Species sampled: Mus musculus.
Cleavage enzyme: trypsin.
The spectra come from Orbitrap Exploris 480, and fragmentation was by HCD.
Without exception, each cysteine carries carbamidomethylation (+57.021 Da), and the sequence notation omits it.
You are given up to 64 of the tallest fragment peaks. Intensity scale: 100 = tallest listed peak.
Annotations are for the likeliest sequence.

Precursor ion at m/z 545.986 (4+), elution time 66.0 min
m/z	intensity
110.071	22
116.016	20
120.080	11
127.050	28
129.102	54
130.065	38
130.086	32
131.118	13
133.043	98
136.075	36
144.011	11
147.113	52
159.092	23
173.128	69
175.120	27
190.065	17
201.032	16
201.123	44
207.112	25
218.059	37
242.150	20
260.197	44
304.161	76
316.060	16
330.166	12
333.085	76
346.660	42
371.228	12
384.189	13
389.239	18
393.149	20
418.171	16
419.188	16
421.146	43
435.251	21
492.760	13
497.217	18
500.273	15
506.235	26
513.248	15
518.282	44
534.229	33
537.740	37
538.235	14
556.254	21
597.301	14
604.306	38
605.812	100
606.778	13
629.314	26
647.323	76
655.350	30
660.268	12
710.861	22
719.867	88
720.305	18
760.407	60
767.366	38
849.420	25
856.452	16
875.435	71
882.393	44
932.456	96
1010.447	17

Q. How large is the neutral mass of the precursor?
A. (m/z − 1.00728) × 4 = 2179.915 Da.

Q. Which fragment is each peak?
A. 175.12 [y1]; 304.16 [y2]; 419.19 [y3]; 604.31 [y5]; 767.37 [y6]; 384.19 [y6^2]; 882.39 [y7]; 1010.45 [y8]; 556.25 [y9^2]; 606.78 [y10^2]; 497.22 [y8-NH3^2]; 421.15 [b4-H2O]; 534.23 [b5-H2O]; 720.31 [b6-H2O]; 110.07 [H immonium]; 133.04 [C(cam) immonium]; 136.08 [Y immonium]; 159.09 [W immonium]

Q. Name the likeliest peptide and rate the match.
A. {"EDGHLWCATTQDYGKDER": "firm"}
Apparently also in the isolation window: CGDLEEELK/2 at m/z 546.75, with 147.11 [y1]; 218.06 [b2]; 260.20 [y2]; 333.09 [b3]; 389.24 [y3]; 518.28 [y4]; 647.32 [y5]; 760.41 [y6]; 875.44 [y7]; 932.46 [y8]